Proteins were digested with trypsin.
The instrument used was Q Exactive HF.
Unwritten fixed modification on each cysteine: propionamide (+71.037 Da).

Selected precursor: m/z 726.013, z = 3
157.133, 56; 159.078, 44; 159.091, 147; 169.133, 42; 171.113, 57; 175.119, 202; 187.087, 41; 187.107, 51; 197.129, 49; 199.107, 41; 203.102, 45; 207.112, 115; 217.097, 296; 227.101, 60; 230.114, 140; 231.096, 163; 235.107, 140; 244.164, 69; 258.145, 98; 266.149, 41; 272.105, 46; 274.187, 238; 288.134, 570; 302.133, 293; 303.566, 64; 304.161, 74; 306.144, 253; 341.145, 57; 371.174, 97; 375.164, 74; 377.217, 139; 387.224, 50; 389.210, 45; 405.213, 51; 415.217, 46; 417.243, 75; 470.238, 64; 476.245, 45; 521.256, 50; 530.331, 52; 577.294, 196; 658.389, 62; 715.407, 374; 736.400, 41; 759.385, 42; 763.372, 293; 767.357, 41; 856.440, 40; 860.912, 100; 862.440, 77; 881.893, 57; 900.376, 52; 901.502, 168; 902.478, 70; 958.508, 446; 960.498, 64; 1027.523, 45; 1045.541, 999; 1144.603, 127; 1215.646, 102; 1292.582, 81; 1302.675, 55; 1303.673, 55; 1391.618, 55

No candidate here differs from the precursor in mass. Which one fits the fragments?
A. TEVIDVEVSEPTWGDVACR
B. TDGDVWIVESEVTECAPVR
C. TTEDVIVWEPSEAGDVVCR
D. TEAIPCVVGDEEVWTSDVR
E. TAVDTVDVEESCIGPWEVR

Answer: D

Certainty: secure
Fragment annotation: 763.37 (y6), 302.13 (b3), 274.19 (y2), 175.12 (y1), 577.29 (y5), 231.10 (b2), 159.09 (immonium W), 230.11 (y4-NH3^2), 371.17 (int. PCV), 1292.58 (y11), 862.44 (y7), 375.16 (int. WTS), 470.24 (int. PCVV), 387.22 (a4), 415.22 (b4), 203.10 (a2), 476.25 (y4), 389.21 (y3)